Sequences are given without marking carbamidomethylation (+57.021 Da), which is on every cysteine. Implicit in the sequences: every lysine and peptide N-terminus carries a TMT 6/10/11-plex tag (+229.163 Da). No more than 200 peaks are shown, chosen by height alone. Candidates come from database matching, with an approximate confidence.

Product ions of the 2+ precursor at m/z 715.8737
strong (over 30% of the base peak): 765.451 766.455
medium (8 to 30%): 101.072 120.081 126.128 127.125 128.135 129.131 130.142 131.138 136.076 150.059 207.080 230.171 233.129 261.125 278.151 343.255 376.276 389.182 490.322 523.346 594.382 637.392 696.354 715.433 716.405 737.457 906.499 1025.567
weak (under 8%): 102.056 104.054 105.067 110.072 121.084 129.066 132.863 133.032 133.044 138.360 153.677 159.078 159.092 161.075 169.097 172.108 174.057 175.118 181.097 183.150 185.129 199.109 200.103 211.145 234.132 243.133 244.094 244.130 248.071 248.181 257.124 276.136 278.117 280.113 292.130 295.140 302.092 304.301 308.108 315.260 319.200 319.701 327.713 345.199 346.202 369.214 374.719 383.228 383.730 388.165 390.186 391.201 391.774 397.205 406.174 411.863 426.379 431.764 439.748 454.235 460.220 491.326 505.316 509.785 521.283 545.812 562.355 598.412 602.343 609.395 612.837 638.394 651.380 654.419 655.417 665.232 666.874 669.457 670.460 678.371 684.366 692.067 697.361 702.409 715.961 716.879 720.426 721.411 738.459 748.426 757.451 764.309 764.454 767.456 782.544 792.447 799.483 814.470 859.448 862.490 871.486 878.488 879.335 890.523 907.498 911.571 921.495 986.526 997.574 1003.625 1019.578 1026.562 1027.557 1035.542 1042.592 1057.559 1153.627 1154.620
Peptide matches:
1. LFFQPYQAGM: near certain
Modifications: only the fixed ones
Calculated mass: 1429.7267 Da
Error: +4.3 ppm
Cleavages seen: 8 of 9
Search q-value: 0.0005
Observed mass: 1429.733 Da
Specificity: one end was not made by the enzyme
Stretches of unproven order: P5-Y6
Identified fragments: 101.072 immonium Q, 104.054 immonium M, 120.081 immonium F, 121.084 immonium F iso1, 126.128 reporter ion, 127.125 reporter ion, 128.135 reporter ion, 129.066 int(AG), 129.131 reporter ion, 130.142 reporter ion, 131.138 reporter ion, 136.076 immonium Y, 150.059 y1, 172.108 int(QA-CO), 200.103 int(QA), 207.080 y2, 230.171 cleaved tag, 233.129 int(PY-CO), 234.132 int(PY-CO) iso1, 257.124 int(QAG), 261.125 int(PY), 276.136 int(FQ), 278.117 y3, 292.130 int(YQ), 315.260 a1, 343.255 b1, 388.165 y4-H2O, 389.182 int(QPY), 390.186 int(QPY) iso1, 406.174 y4, 460.220 int(PYQA), 490.322 b2, 491.326 b2 iso1, 609.395 a3, 637.392 b3, 638.394 b3 iso1, 737.457 a4, 738.459 a4 iso1, 748.426 b4-NH3, 765.451 b4, 766.455 b4 iso1, 767.456 b4 iso2, 997.574 a6, 1025.567 b6, 1026.562 b6 iso1, 1027.557 b6 iso2, 1153.627 b7, 1154.620 b7 iso1

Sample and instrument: Organism: Rattus norvegicus. Sample conditions: material: adenohypophysis; multiplexed conditions: negative control and GnRH (gonadorelin) treated. Digestion was done with trypsin. The fragmentation method was HCD, and the measurements were made on Q Exactive HF.